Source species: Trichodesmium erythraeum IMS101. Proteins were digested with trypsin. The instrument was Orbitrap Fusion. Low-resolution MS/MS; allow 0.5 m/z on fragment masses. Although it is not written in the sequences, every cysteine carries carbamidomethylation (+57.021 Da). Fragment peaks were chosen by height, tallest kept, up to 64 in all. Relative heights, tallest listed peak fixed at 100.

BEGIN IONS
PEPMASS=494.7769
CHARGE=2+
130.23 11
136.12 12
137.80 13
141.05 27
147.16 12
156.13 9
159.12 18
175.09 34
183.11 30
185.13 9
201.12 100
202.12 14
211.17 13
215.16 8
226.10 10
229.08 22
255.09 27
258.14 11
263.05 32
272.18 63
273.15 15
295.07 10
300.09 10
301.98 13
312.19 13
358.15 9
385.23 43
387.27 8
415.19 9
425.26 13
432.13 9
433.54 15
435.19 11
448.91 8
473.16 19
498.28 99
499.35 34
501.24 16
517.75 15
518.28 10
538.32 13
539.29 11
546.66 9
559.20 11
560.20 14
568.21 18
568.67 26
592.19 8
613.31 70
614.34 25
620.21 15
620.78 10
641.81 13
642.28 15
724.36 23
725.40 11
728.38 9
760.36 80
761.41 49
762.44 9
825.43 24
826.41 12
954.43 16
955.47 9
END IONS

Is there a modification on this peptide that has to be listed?
No modification to report.

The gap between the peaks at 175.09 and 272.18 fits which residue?
The match is proline (P): gap 97.09, residue mass 97.05.

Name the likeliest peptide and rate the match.
1) EVFDLLPR, high, 99%

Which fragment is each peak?
y1 175.09 | y2 272.18 | y3 385.23 | y4 498.28 | y5 613.31 | y6 760.36 | b2 229.08 | y2-NH3 255.09 | b2-H2O 211.17 | b3-H2O 358.15 | b4-H2O 473.16 | a2 201.12 | y4 isotope 499.35 | y5 isotope 614.34 | y6 isotope 761.41

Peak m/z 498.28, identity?
That's y4 at m/z 498.28, in other words the last 4 residues (LLPR), charge 1+.

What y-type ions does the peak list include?
y1, y2, y3, y4, y5 and y6.

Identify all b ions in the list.
b2.

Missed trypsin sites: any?
No, none.